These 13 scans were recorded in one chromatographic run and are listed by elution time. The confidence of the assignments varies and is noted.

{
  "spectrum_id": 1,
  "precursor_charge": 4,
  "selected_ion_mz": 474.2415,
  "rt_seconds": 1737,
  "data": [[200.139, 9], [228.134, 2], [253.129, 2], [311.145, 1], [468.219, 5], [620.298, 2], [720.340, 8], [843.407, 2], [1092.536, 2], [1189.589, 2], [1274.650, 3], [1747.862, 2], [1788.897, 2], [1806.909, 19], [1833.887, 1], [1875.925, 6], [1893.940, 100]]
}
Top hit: RRMFGGPGTASRPSSSRS (prob. 60%)
Peak labels:
mz,ion
1893.940,p
1274.650,b12
1189.589,y12
620.298,y6
1788.897,b17
1092.536,y11

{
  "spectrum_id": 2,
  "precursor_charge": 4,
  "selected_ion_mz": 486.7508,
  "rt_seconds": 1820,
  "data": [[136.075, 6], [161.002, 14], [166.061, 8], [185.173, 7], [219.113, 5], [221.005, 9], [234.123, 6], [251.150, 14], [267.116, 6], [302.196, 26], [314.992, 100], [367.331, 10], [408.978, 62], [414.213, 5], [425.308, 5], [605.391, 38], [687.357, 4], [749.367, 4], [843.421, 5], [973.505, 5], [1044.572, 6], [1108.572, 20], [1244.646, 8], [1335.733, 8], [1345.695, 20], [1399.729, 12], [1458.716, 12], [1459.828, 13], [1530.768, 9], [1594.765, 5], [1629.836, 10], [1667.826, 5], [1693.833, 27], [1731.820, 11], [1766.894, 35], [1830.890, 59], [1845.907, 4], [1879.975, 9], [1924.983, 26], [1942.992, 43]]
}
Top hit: IHYMYKHKM[+15.9949]YRKMV (prob. 60%); or IHYMYKHKMYRKM[+15.9949]V (prob. 25%)
The fragments leave the site open.
Protein's organism: Homo sapiens
Peak labels (best match):
mz,ion
1830.890,y13
1766.894,y13-CH4SO
1693.833,y12
1108.572,y8
251.150,b2
1399.729,y10
1629.836,y12-CH4SO
1530.768,y11
1335.733,y10-CH4SO
1044.572,y8-CH4SO
136.075,Y immonium
414.213,b3
843.421,y6

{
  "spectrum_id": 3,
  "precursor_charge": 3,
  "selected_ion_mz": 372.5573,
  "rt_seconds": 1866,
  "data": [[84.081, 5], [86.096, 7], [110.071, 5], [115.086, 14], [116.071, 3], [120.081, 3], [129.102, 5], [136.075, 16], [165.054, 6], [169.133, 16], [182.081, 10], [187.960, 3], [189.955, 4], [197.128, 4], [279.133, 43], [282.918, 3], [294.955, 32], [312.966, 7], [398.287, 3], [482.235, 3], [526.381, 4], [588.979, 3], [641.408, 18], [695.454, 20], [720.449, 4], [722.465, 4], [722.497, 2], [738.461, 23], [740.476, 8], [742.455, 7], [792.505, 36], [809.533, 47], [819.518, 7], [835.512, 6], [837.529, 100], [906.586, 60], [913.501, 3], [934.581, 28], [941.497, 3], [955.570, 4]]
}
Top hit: RIKKDPVPY (prob. 99%)
Calculated monoisotopic mass: 1114.6499 Da; Share of listed intensity explained: 68%; Protein's organism: Homo sapiens
Peak labels:
mz,ion
837.529,b7
906.586,a8
809.533,a7
279.133,y2
934.581,b8
738.461,b6
641.408,b5
136.075,Y immonium
169.133,internal-PV-CO
182.081,y1
86.096,L/I immonium
819.518,b7-H2O
84.081,K-NH3 immonium
720.449,b6-H2O
197.128,internal-PV
526.381,b4
398.287,b3

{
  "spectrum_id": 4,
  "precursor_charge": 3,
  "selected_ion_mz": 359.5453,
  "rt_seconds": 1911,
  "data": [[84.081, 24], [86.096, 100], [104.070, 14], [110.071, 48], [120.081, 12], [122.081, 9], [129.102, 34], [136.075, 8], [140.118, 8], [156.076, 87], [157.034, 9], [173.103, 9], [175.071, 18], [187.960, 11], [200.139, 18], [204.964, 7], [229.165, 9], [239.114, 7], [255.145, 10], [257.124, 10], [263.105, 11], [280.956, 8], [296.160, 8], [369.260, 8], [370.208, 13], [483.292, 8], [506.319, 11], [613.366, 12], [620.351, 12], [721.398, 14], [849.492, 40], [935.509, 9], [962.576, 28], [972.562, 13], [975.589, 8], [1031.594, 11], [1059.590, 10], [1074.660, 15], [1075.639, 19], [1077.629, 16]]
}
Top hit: NLKTHLLTH (prob. 50%); or NLKTHILTH (prob. 50%)
These differ only by I and L, which have the same mass.
Peak labels (best match):
mz,ion
86.096,L/I immonium
156.076,y1
110.071,H immonium
849.492,y7
962.576,y8
84.081,K-NH3 immonium
200.139,a2
721.398,y6
370.208,y3
620.351,y5
257.124,y2
483.292,y4
239.114,y2-H2O

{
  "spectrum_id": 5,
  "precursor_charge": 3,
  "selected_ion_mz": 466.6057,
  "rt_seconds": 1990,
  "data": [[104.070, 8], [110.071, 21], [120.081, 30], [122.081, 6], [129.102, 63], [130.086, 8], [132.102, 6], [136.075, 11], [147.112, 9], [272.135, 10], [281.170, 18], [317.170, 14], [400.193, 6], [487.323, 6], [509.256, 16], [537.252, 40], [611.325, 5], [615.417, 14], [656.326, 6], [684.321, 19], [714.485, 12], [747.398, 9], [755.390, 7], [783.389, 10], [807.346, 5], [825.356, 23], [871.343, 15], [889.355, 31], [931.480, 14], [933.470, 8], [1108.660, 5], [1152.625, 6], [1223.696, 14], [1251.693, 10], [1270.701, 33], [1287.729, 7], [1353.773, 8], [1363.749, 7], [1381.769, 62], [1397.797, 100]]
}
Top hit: RDQHFVKIQVK (prob. 99%)
Calculated monoisotopic mass: 1396.7939 Da; Share of listed intensity explained: 58%; Protein's organism: Homo sapiens
Peak labels:
mz,ion
1397.797,p
129.102,y1-H2O
537.252,b4
120.081,F immonium
110.071,H immonium
684.321,b5
509.256,a4
1223.696,y10-H2O
615.417,y5
714.485,y6
783.389,b6
272.135,b2
1251.693,b10
147.112,y1
130.086,y1-NH3
755.390,a6
487.323,y4
400.193,b3
1152.625,b9
656.326,a5

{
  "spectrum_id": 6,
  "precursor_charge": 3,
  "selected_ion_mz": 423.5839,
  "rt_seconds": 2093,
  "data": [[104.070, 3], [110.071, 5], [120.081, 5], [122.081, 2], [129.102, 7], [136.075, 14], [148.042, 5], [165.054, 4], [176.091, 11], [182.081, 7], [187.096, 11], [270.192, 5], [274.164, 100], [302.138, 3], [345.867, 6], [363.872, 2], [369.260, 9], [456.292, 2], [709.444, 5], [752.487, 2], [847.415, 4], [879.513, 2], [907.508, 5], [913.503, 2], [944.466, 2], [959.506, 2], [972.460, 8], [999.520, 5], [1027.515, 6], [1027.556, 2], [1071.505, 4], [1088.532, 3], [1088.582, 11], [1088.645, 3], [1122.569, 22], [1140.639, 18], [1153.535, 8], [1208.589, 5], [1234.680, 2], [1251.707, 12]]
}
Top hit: KIRPLWRHY (prob. 90%)
Calculated monoisotopic mass: 1267.7302 Da; Share of listed intensity explained: 14%
Peak labels:
mz,ion
1140.639,y8
136.075,Y immonium
182.081,y1
110.071,H immonium
1027.556,y7

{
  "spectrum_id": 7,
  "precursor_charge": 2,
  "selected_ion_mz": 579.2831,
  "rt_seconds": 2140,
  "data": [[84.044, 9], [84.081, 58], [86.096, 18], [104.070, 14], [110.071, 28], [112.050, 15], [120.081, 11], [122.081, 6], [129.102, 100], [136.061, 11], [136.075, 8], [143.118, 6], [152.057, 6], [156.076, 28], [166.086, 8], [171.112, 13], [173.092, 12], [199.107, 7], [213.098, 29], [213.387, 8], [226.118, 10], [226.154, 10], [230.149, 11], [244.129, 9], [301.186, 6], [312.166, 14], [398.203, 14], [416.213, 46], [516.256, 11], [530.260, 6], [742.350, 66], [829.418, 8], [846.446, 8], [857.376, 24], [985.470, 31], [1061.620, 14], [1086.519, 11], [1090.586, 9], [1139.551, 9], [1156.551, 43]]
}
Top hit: ATKDPEGFVGH (prob. 99%)
Calculated monoisotopic mass: 1156.5513 Da; Share of listed intensity explained: 56%; Protein's organism: Homo sapiens
Peak labels:
mz,ion
742.350,y7
84.081,K-NH3 immonium
416.213,b4
985.470,y9
213.098,y2
110.071,H immonium
156.076,y1
857.376,y8
398.203,b4-H2O
312.166,y3
173.092,b2
516.256,y5
1086.519,y10
120.081,F immonium
230.149,internal-TK
244.129,internal-KD
84.044,E-H2O immonium
530.260,internal-PEGFV
301.186,b3

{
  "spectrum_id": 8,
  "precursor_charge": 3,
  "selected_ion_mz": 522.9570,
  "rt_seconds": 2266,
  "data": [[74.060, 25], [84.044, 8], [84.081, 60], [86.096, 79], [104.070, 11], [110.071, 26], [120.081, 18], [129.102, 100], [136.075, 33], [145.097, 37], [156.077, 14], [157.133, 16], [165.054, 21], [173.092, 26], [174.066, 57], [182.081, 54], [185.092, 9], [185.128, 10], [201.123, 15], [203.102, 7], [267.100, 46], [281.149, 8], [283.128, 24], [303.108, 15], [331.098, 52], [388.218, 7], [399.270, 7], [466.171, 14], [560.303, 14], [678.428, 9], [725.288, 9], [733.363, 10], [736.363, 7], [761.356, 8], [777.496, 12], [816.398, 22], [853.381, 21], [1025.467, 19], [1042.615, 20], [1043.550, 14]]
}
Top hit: LAEVEVKKFKQM[+15.9949]T (prob. 60%)
Peak labels:
mz,ion
86.096,L/I immonium
84.081,K-NH3 immonium
267.100,y2
74.060,T immonium
120.081,F immonium
157.133,a2
185.128,b2
84.044,E-H2O immonium
203.102,y2-CH4SO

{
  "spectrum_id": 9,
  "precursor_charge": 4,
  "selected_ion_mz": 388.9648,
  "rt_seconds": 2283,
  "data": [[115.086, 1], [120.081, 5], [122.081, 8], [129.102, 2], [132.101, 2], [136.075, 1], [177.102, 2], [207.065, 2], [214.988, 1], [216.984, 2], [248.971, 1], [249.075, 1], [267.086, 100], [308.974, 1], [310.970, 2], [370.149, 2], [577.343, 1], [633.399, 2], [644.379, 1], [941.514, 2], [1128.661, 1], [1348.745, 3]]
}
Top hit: GFGYKNSKFHRVI (prob. 90%)
Calculated monoisotopic mass: 1551.8310 Da; Share of listed intensity explained: 10%; Protein's organism: Homo sapiens
Peak labels:
mz,ion
120.081,F immonium
1348.745,y11
132.101,y1
177.102,a2
136.075,Y immonium
1128.661,y9

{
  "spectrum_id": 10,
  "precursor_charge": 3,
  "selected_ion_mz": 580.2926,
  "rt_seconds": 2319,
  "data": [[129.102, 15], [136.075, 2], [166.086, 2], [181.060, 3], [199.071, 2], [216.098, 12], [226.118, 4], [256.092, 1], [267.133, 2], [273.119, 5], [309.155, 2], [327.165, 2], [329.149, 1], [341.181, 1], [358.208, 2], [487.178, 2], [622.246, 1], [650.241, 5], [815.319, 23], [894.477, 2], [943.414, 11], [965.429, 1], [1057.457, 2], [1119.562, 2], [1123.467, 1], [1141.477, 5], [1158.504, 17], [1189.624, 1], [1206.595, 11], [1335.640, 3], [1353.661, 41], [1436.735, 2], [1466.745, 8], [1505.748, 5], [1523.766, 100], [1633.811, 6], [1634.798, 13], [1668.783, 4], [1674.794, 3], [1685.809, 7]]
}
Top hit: SQGIFSSRTFHRAASS (prob. 90%)
Calculated monoisotopic mass: 1737.8547 Da; Share of listed intensity explained: 63%; Protein's organism: Homo sapiens
Peak labels:
mz,ion
1523.766,y14
1353.661,y12
1634.798,y15-NH3
216.098,b2
1206.595,y11
1466.745,y13
1633.811,b15
273.119,b3
1505.748,y14-H2O
1335.640,y12-H2O
199.071,b2-NH3
1119.562,y10
256.092,b3-NH3

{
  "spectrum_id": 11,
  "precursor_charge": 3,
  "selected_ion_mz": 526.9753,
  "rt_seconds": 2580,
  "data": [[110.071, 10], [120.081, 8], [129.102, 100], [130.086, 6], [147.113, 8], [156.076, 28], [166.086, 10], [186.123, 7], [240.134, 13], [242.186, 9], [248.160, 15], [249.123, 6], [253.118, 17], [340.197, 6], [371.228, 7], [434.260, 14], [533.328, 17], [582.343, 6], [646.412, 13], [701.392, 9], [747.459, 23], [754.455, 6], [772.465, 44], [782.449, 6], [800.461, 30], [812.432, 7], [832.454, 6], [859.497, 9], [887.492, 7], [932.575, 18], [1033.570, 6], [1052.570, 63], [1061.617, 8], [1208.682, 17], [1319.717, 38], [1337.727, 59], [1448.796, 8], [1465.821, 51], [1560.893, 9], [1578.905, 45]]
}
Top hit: LKEFEGKTLVSVTK (prob. 99%)
Calculated monoisotopic mass: 1577.9029 Da; Share of listed intensity explained: 62%
Peak labels:
mz,ion
129.102,y1-H2O
1337.727,y12
1465.821,y13
1578.905,p
1319.717,y12-H2O
747.459,y7
932.575,y9
533.328,y5
1208.682,y11
248.160,y2
434.260,y4
646.412,y6
242.186,b2
147.113,y1
120.081,F immonium
1061.617,y10
1448.796,y13-NH3
186.123,internal-GK
371.228,b3
832.454,b7
130.086,y1-NH3

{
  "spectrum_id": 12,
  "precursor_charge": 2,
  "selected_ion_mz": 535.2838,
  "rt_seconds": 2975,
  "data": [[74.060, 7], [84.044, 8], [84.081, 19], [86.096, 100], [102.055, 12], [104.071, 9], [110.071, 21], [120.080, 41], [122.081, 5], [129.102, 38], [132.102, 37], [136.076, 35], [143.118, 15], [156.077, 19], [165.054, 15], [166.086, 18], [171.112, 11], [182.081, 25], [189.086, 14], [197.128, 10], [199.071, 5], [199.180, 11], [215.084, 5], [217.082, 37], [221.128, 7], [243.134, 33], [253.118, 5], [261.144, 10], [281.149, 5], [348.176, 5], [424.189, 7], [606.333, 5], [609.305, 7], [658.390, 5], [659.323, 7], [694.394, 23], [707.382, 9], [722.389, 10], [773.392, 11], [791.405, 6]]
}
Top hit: VAKM[+15.9949]YISEL (prob. 99%)
Calculated monoisotopic mass: 1068.5525 Da; Share of listed intensity explained: 59%; Protein's organism: Homo sapiens
Peak labels:
mz,ion
86.096,L/I immonium
132.102,y1
217.082,internal-SE
136.076,Y immonium
243.134,y2-H2O
694.394,a6
84.081,K-NH3 immonium
143.118,a2
189.086,internal-SE-CO
102.055,E immonium
171.112,b2
722.389,b6
261.144,y2
84.044,E-H2O immonium
609.305,b5
424.189,internal-M[+15.9949]YI
791.405,b7-H2O
348.176,y3
199.071,internal-SE-H2O
658.390,b6-CH4SO

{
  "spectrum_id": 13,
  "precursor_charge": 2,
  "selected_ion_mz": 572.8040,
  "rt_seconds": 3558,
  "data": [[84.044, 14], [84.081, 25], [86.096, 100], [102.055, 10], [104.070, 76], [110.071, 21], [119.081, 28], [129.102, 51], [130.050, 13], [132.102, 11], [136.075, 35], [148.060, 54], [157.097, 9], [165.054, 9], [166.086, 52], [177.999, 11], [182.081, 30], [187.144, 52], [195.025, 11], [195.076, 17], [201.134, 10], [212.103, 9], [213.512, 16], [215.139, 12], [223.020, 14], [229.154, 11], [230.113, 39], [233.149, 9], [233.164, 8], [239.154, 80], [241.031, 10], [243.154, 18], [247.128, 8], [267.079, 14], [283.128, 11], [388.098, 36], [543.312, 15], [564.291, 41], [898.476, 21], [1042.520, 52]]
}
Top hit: TQLFHTIGVE (prob. 90%)
Calculated monoisotopic mass: 1143.5924 Da; Share of listed intensity explained: 31%; Protein's organism: Homo sapiens
Peak labels:
mz,ion
86.096,L/I immonium
148.060,y1
564.291,p-NH3(2+)
230.113,b2
898.476,b8
110.071,H immonium
84.044,E-H2O immonium
130.050,y1-H2O
102.055,E immonium
212.103,b2-H2O
247.128,y2

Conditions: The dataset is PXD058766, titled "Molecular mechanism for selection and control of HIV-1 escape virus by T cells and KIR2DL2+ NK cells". Species listed for the study: Homo sapiens and Human immunodeficiency virus 1. No enzymatic digestion preceded the measurement of these peptides. Instrument of acquisition: Q Exactive HF.